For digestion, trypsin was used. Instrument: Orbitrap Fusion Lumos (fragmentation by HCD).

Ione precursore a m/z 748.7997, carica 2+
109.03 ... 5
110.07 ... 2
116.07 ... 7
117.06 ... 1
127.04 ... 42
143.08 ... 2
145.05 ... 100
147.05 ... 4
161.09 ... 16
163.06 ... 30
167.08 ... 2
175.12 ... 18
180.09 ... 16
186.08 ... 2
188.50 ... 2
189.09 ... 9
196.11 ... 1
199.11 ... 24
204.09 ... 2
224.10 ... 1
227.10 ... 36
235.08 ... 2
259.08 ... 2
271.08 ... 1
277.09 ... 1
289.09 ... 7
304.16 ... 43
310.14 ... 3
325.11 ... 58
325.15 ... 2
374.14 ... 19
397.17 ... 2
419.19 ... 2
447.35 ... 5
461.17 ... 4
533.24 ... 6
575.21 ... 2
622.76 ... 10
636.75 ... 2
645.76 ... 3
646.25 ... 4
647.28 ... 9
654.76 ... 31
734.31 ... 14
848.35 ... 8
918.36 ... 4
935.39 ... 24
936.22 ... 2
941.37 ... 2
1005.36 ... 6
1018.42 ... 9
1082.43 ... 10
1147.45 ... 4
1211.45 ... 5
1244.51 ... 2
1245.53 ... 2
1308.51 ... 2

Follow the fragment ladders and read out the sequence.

Precursor m/z = 748.7997, charge = 2+, neutral mass = 1495.585 Da.

We read the y series from the C-terminus, starting from water plus a proton (19.018):
y1 175.12: +156.10 = R
y2 304.16: +129.04 = E
y3 419.19: +115.03 = D
y4 533.24: +114.05 = N
y5 647.28: +114.04 = N
y6 734.31: +87.03 = S
y7 848.35: +114.04 = N
y8 935.39: +87.04 = S
y9 1082.43: +147.04 = M(+15.99)
y11 1308.51: +226.08 = a gap (could be E + P, in either order)
Remaining mass between the last y ion and MH+: 188.08 = a gap (could be S + T, in either order)

Reading, N- to C-terminus: (188.08 Da)(226.08 Da)M[Oxidation]SNSNNDER (unresolved stretches are given as masses).

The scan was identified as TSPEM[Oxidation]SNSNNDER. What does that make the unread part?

Gap 188.08 -> TS (188.080)
Gap 226.08 -> PE (226.095)
The whole peptide comes to 1495.585 Da, against 1495.585 measured.

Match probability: 0.99
Ions assigned: 161.09 = a2, 175.12 = y1, 189.09 = b2, 304.16 = y2, 374.14 = PEM[Oxidation] internal, 397.17 = b4-H2O, 419.19 = y3, 461.17 = SPEM[Oxidation] internal, 533.24 = y4, 575.21 = PEM[Oxidation]SN internal, 622.76 = y11-CH4SO++, 645.76 = y11-H2O++, 646.25 = y11-NH3++, 647.28 = y5, 654.76 = y11++, 734.31 = y6, 848.35 = y7, 918.36 = y8-NH3, 935.39 = y8, 1018.42 = y9-CH4SO, 1082.43 = y9, 1211.45 = y10, 1244.51 = y11-CH4SO, 1308.51 = y11